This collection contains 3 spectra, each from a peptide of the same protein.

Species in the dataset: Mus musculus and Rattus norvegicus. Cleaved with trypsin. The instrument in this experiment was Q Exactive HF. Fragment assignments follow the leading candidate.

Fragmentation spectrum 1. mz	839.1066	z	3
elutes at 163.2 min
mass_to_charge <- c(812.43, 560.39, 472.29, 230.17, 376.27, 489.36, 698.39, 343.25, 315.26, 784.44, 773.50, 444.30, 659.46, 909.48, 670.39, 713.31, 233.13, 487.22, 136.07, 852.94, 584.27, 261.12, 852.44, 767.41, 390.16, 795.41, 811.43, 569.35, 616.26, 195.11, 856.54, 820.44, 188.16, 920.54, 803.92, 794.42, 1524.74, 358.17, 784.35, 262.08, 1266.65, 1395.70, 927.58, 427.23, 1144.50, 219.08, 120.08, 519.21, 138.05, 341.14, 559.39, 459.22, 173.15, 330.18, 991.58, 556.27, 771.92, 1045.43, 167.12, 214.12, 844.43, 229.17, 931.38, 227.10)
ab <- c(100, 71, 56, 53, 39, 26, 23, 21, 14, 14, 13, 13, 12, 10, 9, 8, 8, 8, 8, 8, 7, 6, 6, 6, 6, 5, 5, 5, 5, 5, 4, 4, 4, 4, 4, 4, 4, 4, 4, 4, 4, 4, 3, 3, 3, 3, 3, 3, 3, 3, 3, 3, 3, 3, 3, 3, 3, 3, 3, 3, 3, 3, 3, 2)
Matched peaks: 136.07 immonium Y, 167.12 int PP-CO, 195.11 int PP, 214.12 int NV, 219.08 int AM[Oxidation], 227.10 int EP, 230.17 tag ion, 233.13 int PY-CO, 261.12 int PY, 262.08 int M[Oxidation]N, 315.26 a1, 341.14 int PEN, 343.25 b1, 358.17 int PPY, 376.27 y1, 390.16 int PYE, 444.30 a2, 472.29 b2, 487.22 int PPYE, 489.36 y2, 519.21 int PYEE, 560.39 y3, 569.35 b3, 584.27 int PPPYE, 616.26 int PPYEE, 659.46 y4, 670.39 a4, 698.39 b4, 713.31 int PPPYEE, 771.92 y12-CH4SO++, 773.50 y5, 784.44 a5, 794.42 b5-H2O, 795.41 b5-NH3, 803.92 y12++, 812.43 b5, 820.44 y13-CH4SO++, 852.44 y13++, 852.94 y13++ M+1, 856.54 y6-CH4SO, 909.48 b6, 920.54 y6, 927.58 y7-CH4SO, 991.58 y7, 1266.65 b9, 1395.70 b10, 1524.74 b11
Proposed peptide: [TMT6plex]-LEPENPPPYEEAM[Oxidation]NVALK[TMT6plex]
Reliability: secure
Could also be: none in contention

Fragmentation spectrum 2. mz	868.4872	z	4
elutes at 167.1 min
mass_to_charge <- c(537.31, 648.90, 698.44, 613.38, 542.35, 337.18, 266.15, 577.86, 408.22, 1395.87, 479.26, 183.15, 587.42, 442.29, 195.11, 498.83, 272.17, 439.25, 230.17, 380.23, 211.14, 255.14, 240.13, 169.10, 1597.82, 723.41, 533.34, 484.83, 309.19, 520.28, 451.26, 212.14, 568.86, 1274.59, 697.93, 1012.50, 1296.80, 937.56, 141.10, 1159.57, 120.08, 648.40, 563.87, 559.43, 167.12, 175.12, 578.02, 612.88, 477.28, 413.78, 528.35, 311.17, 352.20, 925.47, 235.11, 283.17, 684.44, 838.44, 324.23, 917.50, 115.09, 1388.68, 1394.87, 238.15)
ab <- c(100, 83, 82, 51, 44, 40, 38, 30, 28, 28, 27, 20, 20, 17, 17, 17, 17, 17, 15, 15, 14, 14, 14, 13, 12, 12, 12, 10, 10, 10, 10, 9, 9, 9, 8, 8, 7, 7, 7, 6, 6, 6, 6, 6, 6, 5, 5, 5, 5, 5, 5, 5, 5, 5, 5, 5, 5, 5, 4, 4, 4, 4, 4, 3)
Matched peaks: 120.08 immonium F, 141.10 int PA-CO, 167.12 int PP-CO, 169.10 int PA, 175.12 y1, 183.15 int PL-CO, 195.11 int PP, 211.14 int PL, 230.17 tag ion, 235.11 int FS, 240.13 int PAA, 255.14 y2-NH3, 266.15 int PPA, 272.17 y2, 311.17 int PAAA, 324.23 int PLL, 337.18 int PPAA, 408.22 int PPAAA, 413.78 b4++, 439.25 int PLLD, 442.29 b5++, 479.26 int PPAAAA, 498.83 b6++, 520.28 y5-NH3, 533.34 b7-H2O++, 537.31 y5, 542.35 b7++, 559.43 a1, 568.86 b8-H2O++, 577.86 b8++, 587.42 b1, 613.38 b9++, 648.90 b10++, 698.44 b11++, 723.41 y7, 838.44 y8, 925.47 y9, 937.56 b17++, 1012.50 y10, 1159.57 y11, 1274.59 y12, 1296.80 b10, 1395.87 b11, 1597.82 y15
Proposed peptide: [TMT6plex]-K[TMT6plex]PAAGLSAAAVPPAAAAPLLDFSSDSVPPAPR
Reliability: secure
Could also be: none in contention

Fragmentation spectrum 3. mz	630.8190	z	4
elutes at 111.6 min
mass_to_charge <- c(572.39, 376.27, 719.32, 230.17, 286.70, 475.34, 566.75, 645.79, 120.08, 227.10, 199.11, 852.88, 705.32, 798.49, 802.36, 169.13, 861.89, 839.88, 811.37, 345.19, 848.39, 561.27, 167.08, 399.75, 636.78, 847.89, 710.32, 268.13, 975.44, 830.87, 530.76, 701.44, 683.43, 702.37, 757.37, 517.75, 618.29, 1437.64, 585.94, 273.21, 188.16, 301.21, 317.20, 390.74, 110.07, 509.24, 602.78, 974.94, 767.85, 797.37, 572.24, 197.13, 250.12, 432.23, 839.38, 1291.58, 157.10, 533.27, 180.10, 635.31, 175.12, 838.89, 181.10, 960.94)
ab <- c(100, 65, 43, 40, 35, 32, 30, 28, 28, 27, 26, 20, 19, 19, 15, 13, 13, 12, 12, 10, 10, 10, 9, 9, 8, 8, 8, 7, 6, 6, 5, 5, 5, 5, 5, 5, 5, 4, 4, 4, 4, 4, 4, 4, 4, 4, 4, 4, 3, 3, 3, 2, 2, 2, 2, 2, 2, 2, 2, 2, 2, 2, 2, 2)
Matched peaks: 120.08 immonium F, 169.13 int PV-CO, 181.10 int TP-H2O, 197.13 int PV, 199.11 int TP, 227.10 int PE, 230.17 tag ion, 286.70 y3++, 317.20 a1, 345.19 b1, 376.27 y1, 390.74 y5-H2O++, 399.75 y5++, 432.23 b2, 475.34 y2, 509.24 b7++, 533.27 a3, 561.27 b3, 566.75 b8++, 572.39 y3, 618.29 b4, 636.78 b10-H2O++, 645.79 b10++, 683.43 y4-H2O, 701.44 y4, 710.32 b11-H2O++, 719.32 b11++, 757.37 b5-NH3, 767.85 b12++, 798.49 y5, 802.36 b13-H2O++, 811.37 b13++, 852.88 b14-H2O++, 861.89 b14++, 974.94 b16++, 975.44 b16++ M+1, 1437.64 b11
Proposed peptide: [TMT6plex]-DSEGRNEDASFPSTPEPVK[TMT6plex]
Reliability: secure
Could also be: none in contention

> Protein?
Reticulon-4 (Rtn4, Q9JK11, Rattus norvegicus).

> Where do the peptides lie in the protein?
KPAAGLSAAAVPPAAAAPLLDFSSDSVPPAPR (60-91), DSEGRNEDASFPSTPEPVK (416-434), LEPENPPPYEEAMNVALK (629-646).

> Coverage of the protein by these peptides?
69 of 1163 residues (6%).